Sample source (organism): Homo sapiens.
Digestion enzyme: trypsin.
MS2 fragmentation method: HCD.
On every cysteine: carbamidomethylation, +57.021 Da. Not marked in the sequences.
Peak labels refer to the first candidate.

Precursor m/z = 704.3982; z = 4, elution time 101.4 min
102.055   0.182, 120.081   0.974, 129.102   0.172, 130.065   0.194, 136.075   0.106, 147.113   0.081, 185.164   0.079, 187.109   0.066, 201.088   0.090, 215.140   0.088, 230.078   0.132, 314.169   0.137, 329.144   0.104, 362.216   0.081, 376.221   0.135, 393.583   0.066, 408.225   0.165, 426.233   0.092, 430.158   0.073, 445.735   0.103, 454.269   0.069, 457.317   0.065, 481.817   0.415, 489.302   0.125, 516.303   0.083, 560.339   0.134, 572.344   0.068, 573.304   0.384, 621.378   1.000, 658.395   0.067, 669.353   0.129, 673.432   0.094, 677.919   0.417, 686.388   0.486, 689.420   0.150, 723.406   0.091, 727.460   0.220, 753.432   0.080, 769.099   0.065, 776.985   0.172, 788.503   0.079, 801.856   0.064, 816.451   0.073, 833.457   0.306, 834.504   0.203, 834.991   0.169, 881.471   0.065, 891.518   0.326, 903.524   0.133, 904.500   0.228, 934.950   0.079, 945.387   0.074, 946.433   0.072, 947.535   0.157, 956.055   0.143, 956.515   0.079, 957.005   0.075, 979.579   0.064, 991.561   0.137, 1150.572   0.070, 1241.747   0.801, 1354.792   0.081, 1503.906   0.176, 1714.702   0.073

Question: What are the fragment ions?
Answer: 147.113: y1, 376.221: y3, 489.302: y4, 689.420: y6, 788.503: y7, 903.524: y8, 516.303: y9²⁺, 1241.747: y11, 621.378: y11²⁺, 677.919: y12²⁺, 727.460: y13²⁺, 776.985: y14²⁺, 834.504: y15²⁺, 891.518: y16²⁺, 956.055: y17²⁺, 991.561: y18²⁺, 426.233: b4, 573.304: b5, 686.388: b6, 833.457: b7, 904.500: b8, 956.515: b17²⁺, 129.102: y1-H2O, 408.225: b4-H2O, 669.353: b6-NH3, 947.535: b17-H2O²⁺, 658.395: a6, 187.109: int(VS), 201.088: int(AE), 215.140: int(TL), 230.078: int(ND), 329.144: int(NDV), 430.158: int(AEND), 454.269: int(PLKD), 572.344: int(PTLFI), 102.055: immonium E, 120.081: immonium F

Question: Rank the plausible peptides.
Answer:
1. NPTLFIFAENDVVIPLKDVSLLTQK	0.99

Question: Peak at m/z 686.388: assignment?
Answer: m/z 686.388 is labelled b6, which refers to the first 6 residues (NPTLFI), charge 1+.

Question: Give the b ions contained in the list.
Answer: b4, b5, b6, b7, b8 and b17.